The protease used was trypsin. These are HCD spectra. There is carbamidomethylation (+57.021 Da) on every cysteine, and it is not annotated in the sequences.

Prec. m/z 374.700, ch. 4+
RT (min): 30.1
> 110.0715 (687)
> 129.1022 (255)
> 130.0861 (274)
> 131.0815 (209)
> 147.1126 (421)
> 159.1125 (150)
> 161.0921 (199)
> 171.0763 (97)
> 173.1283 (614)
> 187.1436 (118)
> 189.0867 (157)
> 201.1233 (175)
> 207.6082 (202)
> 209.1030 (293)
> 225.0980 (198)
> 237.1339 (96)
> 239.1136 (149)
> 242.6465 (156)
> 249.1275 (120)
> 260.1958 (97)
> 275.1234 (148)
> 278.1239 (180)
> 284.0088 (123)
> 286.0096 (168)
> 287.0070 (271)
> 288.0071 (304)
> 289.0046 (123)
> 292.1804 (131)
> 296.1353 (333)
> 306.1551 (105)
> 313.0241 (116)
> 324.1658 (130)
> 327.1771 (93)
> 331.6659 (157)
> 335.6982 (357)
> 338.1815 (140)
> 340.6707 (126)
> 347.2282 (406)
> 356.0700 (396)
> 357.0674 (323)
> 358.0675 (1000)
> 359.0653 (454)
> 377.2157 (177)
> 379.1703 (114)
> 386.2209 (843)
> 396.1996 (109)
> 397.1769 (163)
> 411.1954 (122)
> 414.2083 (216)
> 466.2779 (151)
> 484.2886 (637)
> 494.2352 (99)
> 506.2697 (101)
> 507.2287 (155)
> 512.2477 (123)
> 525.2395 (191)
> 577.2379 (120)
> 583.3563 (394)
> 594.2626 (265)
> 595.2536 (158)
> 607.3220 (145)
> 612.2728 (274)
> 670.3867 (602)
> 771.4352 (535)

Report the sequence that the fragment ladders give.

Precursor m/z 374.700, charge 4+, neutral mass 1494.771 Da.

y ladder as read from the C-terminus, with water plus a proton (19.018) as the base:
y1 147.1126: +128.0948 = K
y2 260.1958: +113.0832 = L/I
y3 347.2282: +87.0324 = S
y4 484.2886: +137.0604 = H
y5 583.3563: +99.0677 = V
y6 670.3867: +87.0304 = S
y7 771.4352: +101.0485 = T
Remaining mass between the last y ion and MH+: 724.34 = an unassigned stretch

Series: b; read from: N-terminus; start: a proton (1.007):
b? 296.1353: +295.1280 = an unassigned stretch
b? 397.1769: +101.0416 = T
b? 525.2395: +128.0626 = Q
b? 612.2728: +87.0333 = S

Between the cleavages of b 612.2728 and y 771.4352, by the precursor mass: 113.08 = L/I

Partial sequence: [295.1280 Da]TQSLTSVHSLK. Mass does not tell L from I, so L stands for either.

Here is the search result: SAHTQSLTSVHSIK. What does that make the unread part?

- SAH: calculated 295.128, observed 295.1280
Whole peptide: calculated 1494.779 Da, measured 1494.771.

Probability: 0.99
Ion assignments:
  110.07 imm H
  129.10 y1-H2O
  130.09 y1-NH3
  131.08 a2
  147.11 y1
  161.09 int. TS-CO
  171.08 int. TS-H2O
  173.13 int. SL-CO
  189.09 int. TS
  201.12 int. SL
  209.10 int. AH
  225.10 int. HS
  237.13 int. VH
  239.11 int. HT
  242.65 y4 2+
  260.20 y2
  278.12 b3-H2O
  292.18 y5 2+
  296.14 b3
  306.16 int. SVH-H2O
  324.17 int. SVH
  335.70 y6 2+
  338.18 int. HSI
  347.23 y3
  377.22 y7-H2O 2+
  379.17 b4-H2O
  386.22 y7 2+
  397.18 b4
  411.20 int. SVHS
  466.28 y4-H2O
  484.29 y4
  507.23 b5-H2O
  525.24 b5
  583.36 y5
  594.26 b6-H2O
  595.25 b6-NH3
  612.27 b6
  670.39 y6
  771.44 y7